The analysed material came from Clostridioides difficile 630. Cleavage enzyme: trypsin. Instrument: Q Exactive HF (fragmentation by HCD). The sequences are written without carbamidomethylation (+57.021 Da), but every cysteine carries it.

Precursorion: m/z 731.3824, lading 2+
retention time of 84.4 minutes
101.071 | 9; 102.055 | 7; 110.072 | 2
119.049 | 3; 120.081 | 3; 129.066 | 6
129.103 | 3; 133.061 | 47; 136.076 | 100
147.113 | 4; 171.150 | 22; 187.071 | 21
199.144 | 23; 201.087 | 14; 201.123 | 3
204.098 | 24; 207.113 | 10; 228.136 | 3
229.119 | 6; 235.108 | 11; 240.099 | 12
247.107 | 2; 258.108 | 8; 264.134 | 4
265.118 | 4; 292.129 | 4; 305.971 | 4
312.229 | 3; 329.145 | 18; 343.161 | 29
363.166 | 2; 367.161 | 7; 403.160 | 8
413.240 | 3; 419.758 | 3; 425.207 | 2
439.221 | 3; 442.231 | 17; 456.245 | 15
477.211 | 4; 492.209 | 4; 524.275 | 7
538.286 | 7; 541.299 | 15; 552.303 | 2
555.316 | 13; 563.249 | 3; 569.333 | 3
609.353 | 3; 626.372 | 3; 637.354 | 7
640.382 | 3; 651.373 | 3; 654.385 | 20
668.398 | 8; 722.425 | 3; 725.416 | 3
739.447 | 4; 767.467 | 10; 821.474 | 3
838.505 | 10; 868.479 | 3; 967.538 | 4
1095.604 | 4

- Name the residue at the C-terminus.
  N, that is, asparagine.

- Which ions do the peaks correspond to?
    101.071 immonium Q
  102.055 immonium E
  133.061 y1
  136.076 immonium Y
  171.150 a2
  187.071 y2-NH3
  199.144 b2
  201.087 int. AE
  201.123 int. DL-CO
  204.098 y2
  207.113 int. YA-CO
  228.136 int. IN
  229.119 int. DL
  235.108 int. YA
  240.099 int. EQ-H2O
  258.108 int. EQ
  264.134 int. QY-CO
  292.129 int. QY
  312.229 b3
  329.145 int. AEQ
  343.161 int. IND
  363.166 int. QYA
  367.161 y3
  413.240 int. DLLA
  442.231 int. VIND
  456.245 int. INDL
  477.211 y4-H2O
  492.209 int. AEQY
  524.275 b5-NH3
  541.299 b5
  637.354 b6-NH3
  654.385 b6
  767.467 b7
  821.474 b8-NH3
  838.505 b8
  1095.604 b10

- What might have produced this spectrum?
  VVINDLLAEQYAN, near certain, 99%

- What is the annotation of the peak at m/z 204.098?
  For m/z 204.098, the assignment is y2: the last 2 residues (AN), charge 1+.

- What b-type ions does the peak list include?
  b2, b3, b5, b6, b7, b8 and b10.